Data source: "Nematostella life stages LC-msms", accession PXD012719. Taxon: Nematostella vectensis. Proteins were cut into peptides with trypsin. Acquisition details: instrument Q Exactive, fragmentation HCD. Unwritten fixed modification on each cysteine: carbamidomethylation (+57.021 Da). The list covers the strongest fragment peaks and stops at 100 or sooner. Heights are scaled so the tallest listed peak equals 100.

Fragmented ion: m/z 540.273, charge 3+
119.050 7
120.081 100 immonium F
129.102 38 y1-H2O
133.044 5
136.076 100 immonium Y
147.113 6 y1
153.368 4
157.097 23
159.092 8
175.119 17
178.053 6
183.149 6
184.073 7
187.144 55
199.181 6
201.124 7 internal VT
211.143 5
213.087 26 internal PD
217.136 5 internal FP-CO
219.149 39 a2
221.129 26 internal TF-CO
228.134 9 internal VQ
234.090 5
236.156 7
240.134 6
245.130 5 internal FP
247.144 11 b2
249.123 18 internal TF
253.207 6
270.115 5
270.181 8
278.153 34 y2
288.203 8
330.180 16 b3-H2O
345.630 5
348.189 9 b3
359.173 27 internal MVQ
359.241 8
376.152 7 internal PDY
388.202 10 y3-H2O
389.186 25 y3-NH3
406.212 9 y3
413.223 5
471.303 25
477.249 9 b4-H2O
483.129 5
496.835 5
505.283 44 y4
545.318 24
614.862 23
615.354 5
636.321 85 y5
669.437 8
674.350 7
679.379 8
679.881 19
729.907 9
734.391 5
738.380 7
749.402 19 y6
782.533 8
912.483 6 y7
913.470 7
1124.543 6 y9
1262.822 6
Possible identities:
#1 FVTFPDYLMVQMK (99%)
Modified residues: none; Molecular formula: C77H115N15O19S2; Cleavages seen: 10 of 12; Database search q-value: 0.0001; Organism: Nematostella vectensis; Observed mass: 1617.797 Da; Order taken from the database: F1-V2, P5-D6